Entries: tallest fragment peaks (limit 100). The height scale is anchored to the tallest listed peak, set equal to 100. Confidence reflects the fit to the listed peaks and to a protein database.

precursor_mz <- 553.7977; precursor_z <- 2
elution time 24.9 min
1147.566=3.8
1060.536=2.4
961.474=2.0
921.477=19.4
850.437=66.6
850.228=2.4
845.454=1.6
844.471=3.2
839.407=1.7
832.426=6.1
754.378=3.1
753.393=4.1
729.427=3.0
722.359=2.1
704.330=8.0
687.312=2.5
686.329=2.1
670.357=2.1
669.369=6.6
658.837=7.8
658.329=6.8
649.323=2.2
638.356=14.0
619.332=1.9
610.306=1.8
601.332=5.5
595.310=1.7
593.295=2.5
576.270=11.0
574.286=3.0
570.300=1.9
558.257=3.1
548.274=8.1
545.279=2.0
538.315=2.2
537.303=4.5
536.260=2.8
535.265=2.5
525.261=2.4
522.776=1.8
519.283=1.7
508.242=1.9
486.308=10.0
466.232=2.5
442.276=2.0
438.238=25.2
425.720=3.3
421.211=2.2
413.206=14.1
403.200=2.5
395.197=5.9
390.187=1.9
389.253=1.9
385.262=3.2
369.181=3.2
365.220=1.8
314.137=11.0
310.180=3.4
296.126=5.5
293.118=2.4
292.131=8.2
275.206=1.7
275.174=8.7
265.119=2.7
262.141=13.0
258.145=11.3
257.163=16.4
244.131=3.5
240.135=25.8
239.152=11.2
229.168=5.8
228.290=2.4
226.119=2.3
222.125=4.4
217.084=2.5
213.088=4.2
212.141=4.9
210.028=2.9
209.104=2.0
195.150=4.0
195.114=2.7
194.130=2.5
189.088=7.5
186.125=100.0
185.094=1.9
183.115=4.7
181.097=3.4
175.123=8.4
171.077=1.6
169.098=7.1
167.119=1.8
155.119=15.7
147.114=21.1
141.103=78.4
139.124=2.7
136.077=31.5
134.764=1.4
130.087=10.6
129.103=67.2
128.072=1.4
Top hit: K[Carbamidomethyl]APDTVYQK
P(correct): 80%
Alternatives: [Carbamidomethyl]-KAPDTVYQK - 10%
The fragments leave the site open.
Taxon: Bombyx mori; Neutral mass: 1105.581 Da
Fragment assignments, taking the likeliest candidate:
ion	m/z
y1-H2O	129.103
y1-NH3	130.087
imm Y	136.077
y1	147.114
b4-H2O 2+	226.119
a2	229.168
b2-H2O	239.152
b2-NH3	240.135
b2	257.163
y2-NH3	258.145
y2	275.174
internal PDT-H2O	296.126
internal PDT	314.137
internal PDTV	413.206
y3-NH3	421.211
y7 2+	425.720
y3	438.238
y4	537.303
internal PDTVY	576.270
y5	638.356
b6	669.369
internal PDTVYQ	704.330
b7	832.426
y7	850.437
y8	921.477

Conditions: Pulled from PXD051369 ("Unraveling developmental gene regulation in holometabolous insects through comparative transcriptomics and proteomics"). The sample comes from Bombyx mori. Digest: trypsin. MS2 spectra: HCD, acquired on Orbitrap Exploris 480.